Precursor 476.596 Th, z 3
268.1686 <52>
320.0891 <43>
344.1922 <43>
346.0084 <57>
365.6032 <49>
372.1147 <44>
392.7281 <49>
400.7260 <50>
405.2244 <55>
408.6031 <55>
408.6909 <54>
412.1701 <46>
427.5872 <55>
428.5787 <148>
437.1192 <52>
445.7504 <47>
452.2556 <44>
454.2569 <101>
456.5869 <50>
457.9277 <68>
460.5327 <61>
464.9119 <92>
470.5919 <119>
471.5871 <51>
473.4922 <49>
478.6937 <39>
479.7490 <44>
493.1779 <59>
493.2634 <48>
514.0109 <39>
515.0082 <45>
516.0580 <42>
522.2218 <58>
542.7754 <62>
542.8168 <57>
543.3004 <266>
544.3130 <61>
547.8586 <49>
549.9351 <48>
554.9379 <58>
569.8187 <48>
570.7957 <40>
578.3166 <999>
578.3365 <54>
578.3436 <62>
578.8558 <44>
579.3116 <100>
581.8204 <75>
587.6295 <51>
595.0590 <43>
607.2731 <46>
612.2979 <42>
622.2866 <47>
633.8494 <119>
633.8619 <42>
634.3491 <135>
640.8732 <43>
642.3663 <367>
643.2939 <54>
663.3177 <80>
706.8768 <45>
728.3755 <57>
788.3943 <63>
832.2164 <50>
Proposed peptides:
#1 GSKAVTRHWRVM | confident, 99%
Chemical formula: C62H102N22O15S
Monoisotopic mass: 1426.7616 Da
Bond coverage: 7 of 11
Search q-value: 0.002
Protein match: Large ribosomal subunit protein uL10m (Mrpl10, Q3TBW2)
Protein positions: 29-40
Species: Mus musculus
Fragment assignments: 405.2244 [y3] | 728.3755 [y5] | 493.2634 [y7++] | 578.3166 [y9++] | 642.3663 [y10++] | 428.5787 [y10+++] | 344.1922 [b4] | 544.3130 [b6] | 633.8494 [y10-NH3++] | 581.8204 [b10-NH3++] | 470.5919 [prec-H2O+++] | 634.3491 [y10-NH3++ 13C]

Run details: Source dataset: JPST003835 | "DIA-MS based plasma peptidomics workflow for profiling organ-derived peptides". Species sampled: Mus musculus. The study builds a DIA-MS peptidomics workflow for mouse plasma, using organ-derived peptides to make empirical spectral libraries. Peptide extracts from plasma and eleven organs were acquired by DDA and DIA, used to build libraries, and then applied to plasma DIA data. Sample details: material: liver; extract: endogenous peptide extract. No protease digestion was performed before the peptides were measured. For these measurements the instrument was timsTOF HT.